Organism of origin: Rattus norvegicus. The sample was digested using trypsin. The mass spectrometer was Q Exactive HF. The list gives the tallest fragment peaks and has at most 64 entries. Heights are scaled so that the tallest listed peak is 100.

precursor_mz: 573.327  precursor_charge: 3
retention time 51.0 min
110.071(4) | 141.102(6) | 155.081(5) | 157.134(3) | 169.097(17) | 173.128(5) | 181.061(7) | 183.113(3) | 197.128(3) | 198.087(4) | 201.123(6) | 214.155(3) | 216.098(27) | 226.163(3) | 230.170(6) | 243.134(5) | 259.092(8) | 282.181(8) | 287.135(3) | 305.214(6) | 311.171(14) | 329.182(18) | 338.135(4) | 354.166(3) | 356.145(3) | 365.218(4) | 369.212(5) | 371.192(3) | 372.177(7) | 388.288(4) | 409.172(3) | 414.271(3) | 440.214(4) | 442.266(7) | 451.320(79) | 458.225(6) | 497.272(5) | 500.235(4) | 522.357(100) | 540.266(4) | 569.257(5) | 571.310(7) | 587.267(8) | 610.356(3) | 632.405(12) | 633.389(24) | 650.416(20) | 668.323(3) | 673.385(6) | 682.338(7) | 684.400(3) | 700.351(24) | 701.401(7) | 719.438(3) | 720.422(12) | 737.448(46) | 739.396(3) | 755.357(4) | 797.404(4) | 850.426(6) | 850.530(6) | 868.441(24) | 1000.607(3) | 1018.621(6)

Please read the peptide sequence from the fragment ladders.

Neutral precursor mass: 1716.959 Da, from m/z 573.327 at charge 3+.

Starting from water plus a proton (19.018), the y series reads from the C-terminus:
y1 451.320: +432.302 = K(+304.21)
y2 522.357: +71.037 = A
y3 650.416: +128.059 = Q
y4 737.448: +87.032 = S
y5 850.530: +113.082 = L/I
y7 1018.621: +168.091 = a mass that would fit A + P
How far from the last y ion to MH+? 699.35 = residues not identified by this step

b ladder (N-terminus first), start = proton (1.007):
b2 201.123: +200.116 = a mass that would fit L/I + S, or T + V
b3 329.182: +128.059 = Q
b4 442.266: +113.084 = L/I
b5 571.310: +129.044 = E
b6 700.351: +129.041 = E
b7 797.404: +97.053 = P
b8 868.441: +71.037 = A

The steps fix <200.116>QLEEPALSQAK(tmtpro), where a mass stands for residues that they leave open. Read L as L or I.

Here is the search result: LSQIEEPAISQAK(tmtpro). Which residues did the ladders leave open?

Gap 200.116 -> LS (200.116)
Total: 1716.958 Da calculated, 1716.959 Da from the precursor.

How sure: 99%
Interpreted peaks: 141.10 PA-CO internal, 169.10 PA internal, 173.13 a2, 183.11 b2-H2O, 198.09 SQ-H2O internal, 201.12 b2, 216.10 SQ internal, 226.16 y1^2, 243.13 IE internal, 259.09 EE internal, 282.18 PAI internal, 287.14 SQA internal, 305.21 whole tag, 311.17 b3-H2O, 329.18 b3, 338.14 EEP-H2O internal, 354.17 IEE-H2O internal, 356.15 EEP internal, 369.21 PAIS internal, 371.19 QIE internal, 372.18 IEE internal, 414.27 a4, 442.27 b4, 451.32 y1, 458.23 SQIE internal, 497.27 PAISQ internal, 500.24 QIEE internal, 522.36 y2, 571.31 b5, 632.41 y3-H2O, 633.39 y3-NH3, 650.42 y3, 682.34 b6-H2O, 700.35 b6, 719.44 y4-H2O, 720.42 y4-NH3, 737.45 y4, 797.40 b7, 850.43 b8-H2O, 850.53 y5, 868.44 b8, 1000.61 y7-H2O, 1018.62 y7